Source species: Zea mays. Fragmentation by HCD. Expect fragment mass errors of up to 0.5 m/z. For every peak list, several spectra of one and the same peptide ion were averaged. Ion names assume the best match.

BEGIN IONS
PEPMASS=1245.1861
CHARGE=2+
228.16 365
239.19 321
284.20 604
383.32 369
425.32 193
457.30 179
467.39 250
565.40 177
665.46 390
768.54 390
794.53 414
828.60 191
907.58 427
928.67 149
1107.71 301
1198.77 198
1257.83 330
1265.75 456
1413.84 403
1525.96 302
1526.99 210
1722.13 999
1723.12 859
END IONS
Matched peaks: 665.46: y(6), 794.53: y(7), 907.58: y(8), 1107.71: y(10), 1265.75: y(12), 1525.96: y(14), 1722.13: y(16), 284.20: b(3), 383.32: b(4), 768.54: b(7), 1526.99: y(14)+i, 1723.12: y(16)+i
Suggested sequence: IGLVQQEPVLFASSILENIAYGK
Estimated confidence: probable, 90%
Other contenders: -
Mods: none | Order not fixed by the main ion series: I1-L3, Q5-E7, P8-V9, L10-F11, A12-S13, S14-I15, N18-K23